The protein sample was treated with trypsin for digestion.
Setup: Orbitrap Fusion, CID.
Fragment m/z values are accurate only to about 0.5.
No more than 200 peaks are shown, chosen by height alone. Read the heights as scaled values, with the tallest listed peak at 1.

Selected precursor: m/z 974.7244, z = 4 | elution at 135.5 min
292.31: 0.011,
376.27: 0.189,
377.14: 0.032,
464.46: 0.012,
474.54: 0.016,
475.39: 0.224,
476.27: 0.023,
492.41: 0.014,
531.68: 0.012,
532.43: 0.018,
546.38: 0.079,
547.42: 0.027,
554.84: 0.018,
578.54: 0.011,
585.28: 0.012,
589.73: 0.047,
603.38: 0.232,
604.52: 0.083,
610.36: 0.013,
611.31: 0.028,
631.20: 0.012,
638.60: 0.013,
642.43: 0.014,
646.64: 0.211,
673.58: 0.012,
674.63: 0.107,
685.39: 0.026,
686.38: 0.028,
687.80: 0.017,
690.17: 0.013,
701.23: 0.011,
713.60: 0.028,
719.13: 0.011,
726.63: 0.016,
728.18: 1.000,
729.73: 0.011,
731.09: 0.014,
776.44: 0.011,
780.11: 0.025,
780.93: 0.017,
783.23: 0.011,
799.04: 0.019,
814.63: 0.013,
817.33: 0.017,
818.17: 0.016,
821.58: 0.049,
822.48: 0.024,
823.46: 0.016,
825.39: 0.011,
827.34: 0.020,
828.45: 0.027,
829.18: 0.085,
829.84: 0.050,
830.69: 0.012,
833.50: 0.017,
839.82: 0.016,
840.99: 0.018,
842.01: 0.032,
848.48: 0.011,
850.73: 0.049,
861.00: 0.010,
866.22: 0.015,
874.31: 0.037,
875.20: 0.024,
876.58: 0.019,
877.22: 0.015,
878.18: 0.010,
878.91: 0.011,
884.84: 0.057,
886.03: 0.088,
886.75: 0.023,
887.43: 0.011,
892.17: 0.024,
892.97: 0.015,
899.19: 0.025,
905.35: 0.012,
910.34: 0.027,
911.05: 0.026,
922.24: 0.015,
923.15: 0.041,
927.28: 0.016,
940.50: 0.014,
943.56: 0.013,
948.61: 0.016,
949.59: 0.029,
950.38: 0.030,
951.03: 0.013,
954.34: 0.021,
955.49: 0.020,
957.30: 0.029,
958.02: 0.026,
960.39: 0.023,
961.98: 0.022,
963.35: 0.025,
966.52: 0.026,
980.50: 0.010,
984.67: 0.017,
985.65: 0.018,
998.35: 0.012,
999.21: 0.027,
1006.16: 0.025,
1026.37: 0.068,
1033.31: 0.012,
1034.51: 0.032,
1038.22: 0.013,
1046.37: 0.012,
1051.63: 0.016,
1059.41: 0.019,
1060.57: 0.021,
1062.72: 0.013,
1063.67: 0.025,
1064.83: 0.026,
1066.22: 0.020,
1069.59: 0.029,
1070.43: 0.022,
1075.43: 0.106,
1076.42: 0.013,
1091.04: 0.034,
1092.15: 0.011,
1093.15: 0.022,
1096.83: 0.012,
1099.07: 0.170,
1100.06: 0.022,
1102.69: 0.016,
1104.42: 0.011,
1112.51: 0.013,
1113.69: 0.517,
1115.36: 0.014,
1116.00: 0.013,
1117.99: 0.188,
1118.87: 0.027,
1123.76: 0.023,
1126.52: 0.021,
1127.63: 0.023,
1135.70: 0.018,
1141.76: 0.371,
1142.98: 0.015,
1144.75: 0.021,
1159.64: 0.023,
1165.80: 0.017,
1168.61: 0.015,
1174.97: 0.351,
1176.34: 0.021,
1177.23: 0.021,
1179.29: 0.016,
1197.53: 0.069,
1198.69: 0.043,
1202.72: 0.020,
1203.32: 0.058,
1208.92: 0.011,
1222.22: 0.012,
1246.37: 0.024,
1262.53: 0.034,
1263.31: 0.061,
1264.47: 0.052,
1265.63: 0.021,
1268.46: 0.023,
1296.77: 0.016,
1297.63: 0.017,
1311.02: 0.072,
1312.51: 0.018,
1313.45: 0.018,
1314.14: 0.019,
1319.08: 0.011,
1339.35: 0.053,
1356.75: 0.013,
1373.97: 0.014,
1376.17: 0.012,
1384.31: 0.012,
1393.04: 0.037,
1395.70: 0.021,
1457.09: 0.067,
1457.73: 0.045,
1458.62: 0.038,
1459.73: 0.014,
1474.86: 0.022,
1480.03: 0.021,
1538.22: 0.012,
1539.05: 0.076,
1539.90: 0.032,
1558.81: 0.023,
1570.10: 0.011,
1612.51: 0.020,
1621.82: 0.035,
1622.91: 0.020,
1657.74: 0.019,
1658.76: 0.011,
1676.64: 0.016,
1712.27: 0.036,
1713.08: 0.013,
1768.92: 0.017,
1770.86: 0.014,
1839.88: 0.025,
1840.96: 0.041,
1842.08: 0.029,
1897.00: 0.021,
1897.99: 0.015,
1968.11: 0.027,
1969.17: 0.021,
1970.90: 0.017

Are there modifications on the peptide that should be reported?
Yes, this peptide carries a TMT 6/10/11-plex tag on the N-terminus and a TMT 6/10/11-plex tag on K31.

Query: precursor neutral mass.
Subtract 1.00728 from the m/z and multiply the result by 4: 3894.868 Da.

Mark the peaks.
376.27 (y1 +K[+229.1629]) | 475.39 (y2 +V) | 546.38 (y3 +A) | 603.38 (y4 +G) | 674.63 (y5 +A) | 821.58 (y6 +F) | 1113.69 (y8 +EY) | 886.03 (y15^2+) | 646.64 (b9^2+) | 728.18 (b10^2+ +Y) | 1006.16 (b15^2+) | 377.14 (y1 isotope) | 476.27 (y2 isotope) | 547.42 (y3 isotope) | 604.52 (y4 isotope) | 822.48 (y6 isotope)

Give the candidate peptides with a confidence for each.
1) [+229.1629]-RADSFQEDLYPETNDDVPAMTSAEYFAGAVK[+229.1629] - confident